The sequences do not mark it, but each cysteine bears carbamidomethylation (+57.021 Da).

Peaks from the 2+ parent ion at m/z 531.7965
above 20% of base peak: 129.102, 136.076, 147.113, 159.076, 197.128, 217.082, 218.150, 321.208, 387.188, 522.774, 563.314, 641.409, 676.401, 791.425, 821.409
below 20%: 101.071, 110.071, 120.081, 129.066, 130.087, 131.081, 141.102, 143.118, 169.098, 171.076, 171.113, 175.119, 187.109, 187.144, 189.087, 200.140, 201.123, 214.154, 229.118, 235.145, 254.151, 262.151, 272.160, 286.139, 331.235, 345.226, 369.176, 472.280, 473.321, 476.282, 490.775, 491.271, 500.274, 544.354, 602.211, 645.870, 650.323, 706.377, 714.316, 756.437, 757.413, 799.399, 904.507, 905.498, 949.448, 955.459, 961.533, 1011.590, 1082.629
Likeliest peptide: TGLDISTISR
Confidence: highly likely, 90%
Other contenders: none in contention
Mods: none
Error: +6.4 ppm
Bonds covered: 8 of 9
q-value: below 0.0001
Observed mass: 1061.578 Da
Fragment annotation:
* 175.119 = y1 +R
* 262.151 = y2 +S
* 476.282 = y4 +TI
* 563.314 = y5 +S
* 676.401 = y6 +I
* 791.425 = y7 +D
* 904.507 = y8 +L
* 961.533 = y9 +G
* 159.076 = b2 +TG
* 272.160 = b3 +L
* 387.188 = b4 +D
* 500.274 = b5 +I
* 254.151 = b3-H2O
* 369.176 = b4-H2O
* 131.081 = a2
* 472.280 = a5
* 286.139 = int GLD
Likely co-fragmented peptide: TDVYENLHAAGVVDPAKVAR [z=4] - b2 217.082, y3 345.226, y4 473.321, y5 544.354, y6 641.409, y7 756.437, y10 1011.590, y11 1082.629

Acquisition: Protein cleavage by trypsin. Acquisition details: instrument Orbitrap Exploris 480, fragmentation HCD.